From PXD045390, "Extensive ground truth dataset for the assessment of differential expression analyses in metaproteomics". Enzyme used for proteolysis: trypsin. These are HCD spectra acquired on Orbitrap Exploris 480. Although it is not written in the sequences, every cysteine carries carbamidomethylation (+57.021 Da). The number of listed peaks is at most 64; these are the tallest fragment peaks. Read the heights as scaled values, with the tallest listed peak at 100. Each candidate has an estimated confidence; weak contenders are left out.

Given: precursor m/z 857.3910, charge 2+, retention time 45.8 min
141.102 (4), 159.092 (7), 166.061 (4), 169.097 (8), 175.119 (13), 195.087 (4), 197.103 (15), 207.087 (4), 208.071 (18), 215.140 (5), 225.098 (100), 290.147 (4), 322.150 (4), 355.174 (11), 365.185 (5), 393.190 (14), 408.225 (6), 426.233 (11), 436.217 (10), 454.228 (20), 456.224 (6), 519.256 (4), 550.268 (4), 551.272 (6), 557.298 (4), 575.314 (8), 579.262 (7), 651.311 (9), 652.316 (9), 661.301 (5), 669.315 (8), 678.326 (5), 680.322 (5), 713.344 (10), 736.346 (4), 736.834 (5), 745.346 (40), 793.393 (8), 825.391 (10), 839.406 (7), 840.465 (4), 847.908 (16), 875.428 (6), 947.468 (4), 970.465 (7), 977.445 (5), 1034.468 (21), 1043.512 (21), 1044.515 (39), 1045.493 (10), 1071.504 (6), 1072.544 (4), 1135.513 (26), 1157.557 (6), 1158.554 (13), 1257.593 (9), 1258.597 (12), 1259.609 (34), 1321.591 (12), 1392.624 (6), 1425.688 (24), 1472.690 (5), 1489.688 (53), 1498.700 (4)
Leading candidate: SHPAWTGGNQQLM(+15.99)DR
ID confidence: 99%
Other candidates: n/a
Mods: oxidation on M13
Precursor error: -0.8 ppm
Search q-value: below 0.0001
Observed mass: 1712.767 Da
Stretches of unproven order: S1-H2, G8-Q10, L12-M13
Fragment annotation: y1+ (175.119), y2+ (290.147), y4+ (550.268), y5+ (678.326), y8+ (977.445), y9+ (1034.468), y10+ (1135.513), y11+ (1321.591), y11++ (661.301), y12+ (1392.624), y13+ (1489.688), y13++ (745.346), b2+ (225.098), b3+ (322.150), b4+ (393.190), b5+ (579.262), b6+ (680.322), y9-CH4SO+ (970.465), y11-CH4SO+ (1257.593), y13-CH4SO+ (1425.688), y13-CH4SO++ (713.344), y13-H2O++ (736.346), y13-NH3++ (736.834), b2-H2O+ (207.087), b12-H2O+ (1259.609), a2+ (197.103), a5+ (551.272), a6+ (652.316), p-CH4SO++ (825.391), int PA-CO (141.102), int PA (169.097), int PAW (355.174), int PAWT (456.224), immonium W (159.092), y11-CH4SO+ isotope (1258.597)